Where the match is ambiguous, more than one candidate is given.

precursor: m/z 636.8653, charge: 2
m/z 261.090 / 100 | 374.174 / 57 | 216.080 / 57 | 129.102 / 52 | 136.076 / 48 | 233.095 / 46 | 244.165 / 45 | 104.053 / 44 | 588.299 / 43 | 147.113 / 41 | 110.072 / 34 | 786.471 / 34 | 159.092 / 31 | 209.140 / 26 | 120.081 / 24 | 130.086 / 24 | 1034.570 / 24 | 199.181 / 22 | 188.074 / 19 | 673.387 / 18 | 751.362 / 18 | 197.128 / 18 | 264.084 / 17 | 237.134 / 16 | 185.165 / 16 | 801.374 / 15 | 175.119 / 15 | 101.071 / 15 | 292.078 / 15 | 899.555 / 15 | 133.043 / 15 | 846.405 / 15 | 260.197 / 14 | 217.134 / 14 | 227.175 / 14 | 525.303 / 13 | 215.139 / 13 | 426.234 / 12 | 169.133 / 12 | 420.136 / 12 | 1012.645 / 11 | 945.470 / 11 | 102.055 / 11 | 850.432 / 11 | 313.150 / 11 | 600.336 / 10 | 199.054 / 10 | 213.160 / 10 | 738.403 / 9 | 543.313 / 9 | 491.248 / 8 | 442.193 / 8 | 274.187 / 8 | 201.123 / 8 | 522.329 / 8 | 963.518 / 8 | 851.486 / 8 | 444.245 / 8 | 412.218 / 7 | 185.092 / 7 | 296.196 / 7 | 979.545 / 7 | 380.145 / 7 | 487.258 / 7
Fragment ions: 147.113 y1 | 244.165 y2 | 673.387 y6 | 786.471 y7 | 899.555 y8 | 1012.645 y9 | 261.090 b2 | 374.174 b3 | 487.258 b4 | 600.336 b5 | 129.102 y1-H2O | 130.086 y1-NH3 | 233.095 a2 | 426.234 internal QTVP | 444.245 internal LTQT | 101.071 imm(Q) | 102.055 imm(E) | 104.053 imm(M)
Possible sequences:
1. MELILTQTVPK - very high
PTMs: none | Calculated mass: 1271.7159 Da | Error: +0.1 ppm | Intensity explained: 43% | Bonds covered: 6 of 10 | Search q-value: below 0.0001 | Organism: Dicentrarchus labrax | Neutral mass: 1271.716 Da | Stretches of unproven order: M1-E2, T6-V9
Probable second peptide in the scan: C(+57.02)MQLTDYVIK (2+, m/z 635.81): 260.197 y2 | 292.078 b2 | 420.136 b3 | 522.329 y4 | 738.403 y6 | 851.486 y7 | 979.545 y8

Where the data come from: The sample material stems from Dicentrarchus labrax. Sample details: material: liver; time: 85 days of feeding. The peptides result from digestion with trypsin. Measurements were performed with Q Exactive as the instrument.